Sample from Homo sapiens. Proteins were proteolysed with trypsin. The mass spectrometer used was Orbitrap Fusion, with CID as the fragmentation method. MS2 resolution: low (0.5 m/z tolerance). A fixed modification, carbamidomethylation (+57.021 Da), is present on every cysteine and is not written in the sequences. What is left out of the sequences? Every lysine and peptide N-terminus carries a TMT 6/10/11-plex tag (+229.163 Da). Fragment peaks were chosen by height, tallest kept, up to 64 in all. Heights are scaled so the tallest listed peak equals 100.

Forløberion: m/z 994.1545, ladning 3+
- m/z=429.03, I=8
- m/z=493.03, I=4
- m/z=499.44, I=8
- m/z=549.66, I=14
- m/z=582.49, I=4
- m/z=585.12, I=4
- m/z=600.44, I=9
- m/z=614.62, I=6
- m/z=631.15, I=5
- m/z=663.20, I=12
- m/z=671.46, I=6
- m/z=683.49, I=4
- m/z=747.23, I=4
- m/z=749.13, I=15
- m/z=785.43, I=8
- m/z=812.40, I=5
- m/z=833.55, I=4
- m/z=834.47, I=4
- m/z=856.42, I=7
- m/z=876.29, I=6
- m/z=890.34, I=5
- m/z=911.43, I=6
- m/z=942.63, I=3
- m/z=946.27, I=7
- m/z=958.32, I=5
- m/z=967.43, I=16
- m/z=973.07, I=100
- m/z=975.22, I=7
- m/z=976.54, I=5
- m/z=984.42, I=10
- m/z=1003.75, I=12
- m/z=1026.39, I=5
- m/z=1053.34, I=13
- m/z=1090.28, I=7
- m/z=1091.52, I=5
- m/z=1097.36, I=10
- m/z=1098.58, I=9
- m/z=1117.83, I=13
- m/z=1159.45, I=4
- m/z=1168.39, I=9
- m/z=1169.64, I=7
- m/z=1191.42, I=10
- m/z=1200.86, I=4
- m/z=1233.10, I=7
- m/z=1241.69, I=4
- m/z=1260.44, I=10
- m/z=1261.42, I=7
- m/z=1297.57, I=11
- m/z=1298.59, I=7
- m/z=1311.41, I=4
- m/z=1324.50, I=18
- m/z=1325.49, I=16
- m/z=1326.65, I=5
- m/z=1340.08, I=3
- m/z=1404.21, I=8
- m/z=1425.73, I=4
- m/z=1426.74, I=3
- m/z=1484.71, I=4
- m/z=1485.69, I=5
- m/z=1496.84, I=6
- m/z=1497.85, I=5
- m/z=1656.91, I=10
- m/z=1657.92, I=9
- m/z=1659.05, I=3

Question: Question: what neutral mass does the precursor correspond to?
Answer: By the relation M = (m/z − 1.00728) × 3, M is 2979.442 Da.

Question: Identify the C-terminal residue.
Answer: Arginine, written R.

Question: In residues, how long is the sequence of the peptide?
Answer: It contains 24 residues.

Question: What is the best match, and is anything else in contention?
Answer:
  LQEANAQLAEQACPHDVEM[+15.9949]TPVQR - near certain

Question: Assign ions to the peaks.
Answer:
m/z 429.03: b6++
m/z 499.44: y4+
m/z 600.44: y5+ or b3+
m/z 663.20: y11++
m/z 671.46: b4+
m/z 747.23: y6+
m/z 749.13: b12++
m/z 785.43: b5+
m/z 856.42: b6+
m/z 876.29: y7+
m/z 942.63: y16++
m/z 958.32: y8-NH3+
m/z 967.43: b7-NH3+
m/z 984.42: b7+
m/z 1003.75: b16++
m/z 1053.34: b17++
m/z 1097.36: b8+
m/z 1117.83: b18++
m/z 1168.39: b9+
m/z 1191.42: y21++ or b19++
m/z 1241.69: b20++
m/z 1297.57: b10+
m/z 1298.59: b10+ isotope
m/z 1324.50: y11+
m/z 1325.49: y11+ isotope
m/z 1425.73: b11+
m/z 1426.74: b11+ isotope
m/z 1484.71: y12+
m/z 1485.69: y12+ isotope
m/z 1496.84: b12+
m/z 1497.85: b12+ isotope
m/z 1656.91: b13+
m/z 1657.92: b13+ isotope

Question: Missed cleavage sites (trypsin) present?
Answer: No missed cleavages.

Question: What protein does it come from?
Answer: Lethal(2) giant larvae protein homolog 1 (LLGL1, Q15334), residues 685 to 708.

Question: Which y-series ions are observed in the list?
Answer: y4, y6, y7, y11, y12 and y16.